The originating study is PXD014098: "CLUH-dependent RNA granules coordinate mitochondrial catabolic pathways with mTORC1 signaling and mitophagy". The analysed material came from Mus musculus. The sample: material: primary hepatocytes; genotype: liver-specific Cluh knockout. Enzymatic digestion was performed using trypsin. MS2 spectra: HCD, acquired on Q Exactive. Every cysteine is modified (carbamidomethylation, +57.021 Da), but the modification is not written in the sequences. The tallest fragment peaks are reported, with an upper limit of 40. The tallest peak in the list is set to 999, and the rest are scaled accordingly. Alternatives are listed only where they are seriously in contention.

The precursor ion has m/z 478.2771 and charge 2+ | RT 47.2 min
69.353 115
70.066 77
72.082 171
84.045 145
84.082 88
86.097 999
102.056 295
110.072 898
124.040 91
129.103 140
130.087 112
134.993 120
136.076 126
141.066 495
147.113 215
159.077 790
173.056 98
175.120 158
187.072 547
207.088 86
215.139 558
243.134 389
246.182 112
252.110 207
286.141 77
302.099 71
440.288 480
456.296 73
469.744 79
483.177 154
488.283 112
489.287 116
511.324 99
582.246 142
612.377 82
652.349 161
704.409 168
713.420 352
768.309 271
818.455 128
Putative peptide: IQ(deam)TTAPPVK
Certainty: very high, 98%
PTMs: deamidation on Q2
Calculated monoisotopic mass: 954.5386 Da
Precursor error: +1.1 ppm
Intensity explained: 40%
Bonds covered: 6 of 8
Precursor neutral mass: 954.540 Da
Residues the ladder does not order: I1-Q2
Fragment ions:
P immonium	70.066
V immonium	72.082
K-NH3 immonium	84.082
L/I immonium	86.097
y1-H2O	129.103
y1-NH3	130.087
y1	147.113
a2	215.139
b2	243.134
y2	246.182
y4	440.288
y5	511.324
y6	612.377
y7	713.420